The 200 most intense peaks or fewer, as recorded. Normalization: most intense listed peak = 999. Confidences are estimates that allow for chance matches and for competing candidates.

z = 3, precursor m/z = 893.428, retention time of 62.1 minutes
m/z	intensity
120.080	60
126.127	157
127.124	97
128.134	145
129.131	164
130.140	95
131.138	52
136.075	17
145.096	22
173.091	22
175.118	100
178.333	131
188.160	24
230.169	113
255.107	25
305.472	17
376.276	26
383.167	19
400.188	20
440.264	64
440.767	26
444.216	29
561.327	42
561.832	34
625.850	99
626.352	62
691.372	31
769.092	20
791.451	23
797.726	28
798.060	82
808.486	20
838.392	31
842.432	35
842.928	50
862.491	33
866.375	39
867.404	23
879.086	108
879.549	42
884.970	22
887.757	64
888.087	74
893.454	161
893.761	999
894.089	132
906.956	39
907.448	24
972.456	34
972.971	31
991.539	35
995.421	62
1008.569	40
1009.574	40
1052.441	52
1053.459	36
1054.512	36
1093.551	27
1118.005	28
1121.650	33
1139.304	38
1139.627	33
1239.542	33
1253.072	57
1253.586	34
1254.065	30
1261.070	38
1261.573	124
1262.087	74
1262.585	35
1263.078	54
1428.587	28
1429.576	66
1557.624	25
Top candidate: TADRQYMEGFNDELEAFK(tmt)ER
Posterior probability: 0.99
PTMs: a TMT 6/10/11-plex tag on K18 | Monoisotopic mass: 2677.2645 Da | Backbone bonds with an ion: 13 of 19 | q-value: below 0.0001 | Protein: Hsp90 co-chaperone Cdc37 (CDC37, Q16543) | Residues: 243-262 | Taxon: Homo sapiens | Measured neutral mass: 2677.262 Da | Order not shown by the fragments: T1-A2, Q5-Y6, F10-D12, F17-E19
Fragment assignments: 120.080 [imm. F], 126.127 [tag reporter], 127.124 [tag reporter], 128.134 [tag reporter], 129.131 [tag reporter], 130.140 [tag reporter], 131.138 [tag reporter], 136.075 [imm. Y], 145.096 [a2], 173.091 [b2], 175.118 [y1], 230.169 [whole tag], 440.264 [y5++], 440.767 [y5++ iso1], 444.216 [b4], 561.327 [y7++], 561.832 [y7++ iso1], 625.850 [y8++], 626.352 [y8++ iso1], 791.451 [y4-NH3], 797.726 [y17+++], 808.486 [y4], 842.432 [y12++], 842.928 [y12++ iso1], 862.491 [y5-NH3], 866.375 [b7], 887.757 [p-NH3+++], 888.087 [p-NH3+++ iso1], 906.956 [y13++], 972.456 [y14++], 991.539 [y6-NH3], 995.421 [b8], 1008.569 [y6], 1009.574 [y6 iso1], 1052.441 [b9], 1121.650 [y7], 1428.587 [b12], 1557.624 [b13]

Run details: Sample origin: Homo sapiens. Sample details: material: cultured cells. Digested with trypsin. For these measurements the instrument was Orbitrap Fusion Lumos and fragmentation was done by HCD.